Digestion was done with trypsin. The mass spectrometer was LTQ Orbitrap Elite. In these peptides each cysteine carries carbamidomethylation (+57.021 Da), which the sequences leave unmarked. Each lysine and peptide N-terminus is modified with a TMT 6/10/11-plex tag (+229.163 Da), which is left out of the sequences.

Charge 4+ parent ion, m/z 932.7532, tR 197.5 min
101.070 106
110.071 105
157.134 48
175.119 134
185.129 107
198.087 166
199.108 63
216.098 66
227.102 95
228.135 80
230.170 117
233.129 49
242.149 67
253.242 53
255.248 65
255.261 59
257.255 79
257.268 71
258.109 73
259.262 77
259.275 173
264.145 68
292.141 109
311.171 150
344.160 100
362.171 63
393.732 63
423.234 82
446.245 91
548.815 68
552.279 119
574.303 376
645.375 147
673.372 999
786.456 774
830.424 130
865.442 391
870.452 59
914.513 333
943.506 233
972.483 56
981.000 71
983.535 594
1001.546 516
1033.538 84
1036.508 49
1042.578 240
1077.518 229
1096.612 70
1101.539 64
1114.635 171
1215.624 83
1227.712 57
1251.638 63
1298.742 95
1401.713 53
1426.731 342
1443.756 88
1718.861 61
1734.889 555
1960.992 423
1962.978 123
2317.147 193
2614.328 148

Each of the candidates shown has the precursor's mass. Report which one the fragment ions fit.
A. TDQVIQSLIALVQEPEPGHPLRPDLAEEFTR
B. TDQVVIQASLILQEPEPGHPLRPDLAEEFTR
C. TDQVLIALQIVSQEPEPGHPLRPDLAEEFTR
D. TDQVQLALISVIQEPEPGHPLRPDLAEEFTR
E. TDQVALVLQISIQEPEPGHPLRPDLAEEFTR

TDQVIQSLIALVQEPEPGHPLRPDLAEEFTR, option A. The b and y ion matches total 20 for A, 12 for B, 13 for C, 15 for D and 12 for E.

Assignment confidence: confident
Annotated peaks: 673.372 is b4+ | 786.456 is b5+ | 983.535 is b7-H2O+ | 1734.889 is y15+ | 1001.546 is b7+ | 1960.992 is y17+ | 865.442 is y7+ | 574.303 is b3+ | 1426.731 is y12-NH3+ | 914.513 is b6+ | 1077.518 is y9+ | 2317.147 is y20+ | 1114.635 is b8+ | 198.087 is internal QS-H2O | 645.375 is a4+ | 175.119 is y1+ | 552.279 is y4+ | 230.170 is tag ion | 292.141 is internal PGH | 185.129 is internal IA | 101.070 is imm Q | 110.071 is imm H | 227.102 is internal EP | 1298.742 is b10+ | 446.245 is b2+ | 1443.756 is y12+ | 1215.624 is y21++ | 423.234 is y3+ | 228.135 is internal QV | 258.109 is internal QE | 981.000 is y17++ | 1096.612 is b8-H2O+ | 242.149 is internal IQ | 216.098 is internal QS | 199.108 is internal EP-CO | 1227.712 is b9+ | 972.483 is y17-NH3++ | 1036.508 is y18-H2O++ | 157.134 is internal IA-CO